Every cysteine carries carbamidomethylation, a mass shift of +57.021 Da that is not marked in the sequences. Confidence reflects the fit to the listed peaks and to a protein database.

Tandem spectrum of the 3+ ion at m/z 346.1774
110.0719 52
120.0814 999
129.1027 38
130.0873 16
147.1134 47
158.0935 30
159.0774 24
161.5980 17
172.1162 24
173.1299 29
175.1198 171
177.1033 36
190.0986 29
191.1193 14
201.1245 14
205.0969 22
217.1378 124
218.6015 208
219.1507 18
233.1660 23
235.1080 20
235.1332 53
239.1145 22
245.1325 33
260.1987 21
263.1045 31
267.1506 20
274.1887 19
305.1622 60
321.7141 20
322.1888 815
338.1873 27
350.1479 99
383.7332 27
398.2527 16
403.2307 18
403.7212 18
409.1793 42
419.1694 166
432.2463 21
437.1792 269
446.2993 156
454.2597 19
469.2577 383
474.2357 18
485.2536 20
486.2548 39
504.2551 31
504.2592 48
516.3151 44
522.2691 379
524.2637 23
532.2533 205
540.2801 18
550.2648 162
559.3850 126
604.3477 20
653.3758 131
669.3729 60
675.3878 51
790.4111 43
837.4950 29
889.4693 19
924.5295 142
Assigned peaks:
175.1198 y1 +R
322.1888 y2 +F
161.5980 y2 2+
469.2577 y3 +F
235.1332 y3 2+
669.3729 y5 +SL
403.7212 y6 2+ +H
158.0935 y1-NH3
305.1622 y2-NH3
889.4693 y7-H2O
350.1479 b3-H2O
437.1792 b4-H2O
550.2648 b5-H2O
173.1299 SL-CO internal
201.1245 SL internal
239.1145 TH internal
485.2536 HSLF internal
110.0719 H immonium
120.0814 F immonium
Likeliest peptide: ETHSLFFR
Match confidence: high
Other contenders: none
Formula: C48H69N13O13
Calculated monoisotopic mass: 1035.5138 Da
Bond coverage: 5 of 7
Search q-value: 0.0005
Taxon: Homo sapiens
Residues whose order the peaks leave open: E1-T2, S4-L5

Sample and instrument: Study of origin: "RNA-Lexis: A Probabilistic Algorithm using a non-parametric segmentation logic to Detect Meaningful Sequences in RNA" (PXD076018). Species sampled: Homo sapiens. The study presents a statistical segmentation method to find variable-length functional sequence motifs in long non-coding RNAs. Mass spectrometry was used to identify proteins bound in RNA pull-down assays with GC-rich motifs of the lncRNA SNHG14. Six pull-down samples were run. Digestion was done with trypsin. The experiment used Orbitrap Exploris 480 as its mass spectrometer. The peak lists were processed by MaxQuant, which moves fragments of known charge to their 1+ m/z.